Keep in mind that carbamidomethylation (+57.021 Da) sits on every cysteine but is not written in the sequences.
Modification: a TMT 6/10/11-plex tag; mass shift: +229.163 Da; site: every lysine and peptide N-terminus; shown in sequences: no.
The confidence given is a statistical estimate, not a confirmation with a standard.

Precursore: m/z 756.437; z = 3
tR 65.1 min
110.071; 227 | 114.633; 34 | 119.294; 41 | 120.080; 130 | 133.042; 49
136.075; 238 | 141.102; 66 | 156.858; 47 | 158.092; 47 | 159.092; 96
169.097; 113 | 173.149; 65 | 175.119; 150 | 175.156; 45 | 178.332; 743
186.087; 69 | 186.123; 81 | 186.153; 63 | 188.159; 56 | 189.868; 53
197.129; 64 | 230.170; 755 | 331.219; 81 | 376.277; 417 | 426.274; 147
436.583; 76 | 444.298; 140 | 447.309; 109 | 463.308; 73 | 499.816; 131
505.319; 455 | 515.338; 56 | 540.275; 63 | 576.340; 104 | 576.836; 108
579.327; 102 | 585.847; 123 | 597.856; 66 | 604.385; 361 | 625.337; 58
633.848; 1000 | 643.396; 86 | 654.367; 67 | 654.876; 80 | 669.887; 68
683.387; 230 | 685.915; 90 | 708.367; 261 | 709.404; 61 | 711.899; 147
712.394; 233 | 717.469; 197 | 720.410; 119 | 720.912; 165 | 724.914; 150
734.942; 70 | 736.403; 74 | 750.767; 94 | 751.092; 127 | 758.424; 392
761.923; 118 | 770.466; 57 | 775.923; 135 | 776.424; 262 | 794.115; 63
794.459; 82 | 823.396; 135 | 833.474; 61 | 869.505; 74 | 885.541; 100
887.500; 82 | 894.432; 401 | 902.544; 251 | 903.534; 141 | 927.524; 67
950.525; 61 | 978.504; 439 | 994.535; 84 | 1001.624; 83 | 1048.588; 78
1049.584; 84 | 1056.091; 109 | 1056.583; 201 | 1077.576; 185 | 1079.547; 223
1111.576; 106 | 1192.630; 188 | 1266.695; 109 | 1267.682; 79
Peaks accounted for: y1 +K at 376.277, y2 +E at 505.319, y3 +V at 604.385, y4 +L at 717.469, y6 +GQ at 902.544, y7 +V at 1001.624, b3++ +KYT at 426.274, b5++ +WN at 576.340, b6 +D at 1266.695, b6++ at 633.848, b7++ +V at 683.387, b8++ +G at 711.899, b9++ +Q at 775.923, y6-NH3 at 885.541, b6-NH3++ at 625.337, prec-NH3+++ at 750.767, imm Y at 136.075, imm W at 159.092, tag ion at 230.170, b5++ iso1 at 576.836
Proposed sequence: KYTWNDVGQLVEK
Probability correct: 99%
Modified residues: only the fixed ones
Formula: C96[13C]12H170N21[15N]3O28
Backbone bonds with an ion: 9 of 12
Protein's organism: Homo sapiens
Precursor neutral mass: 2266.289 Da
Order not shown by the fragments: K1-T3, W4-N5

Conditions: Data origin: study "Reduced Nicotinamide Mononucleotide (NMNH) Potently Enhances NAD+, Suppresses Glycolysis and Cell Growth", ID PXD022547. This sample is of Homo sapiens origin. Experimental condition: material: cultured cells. Protease used: trypsin. The mass spectrometer used was Orbitrap Fusion Lumos, with HCD as the fragmentation method.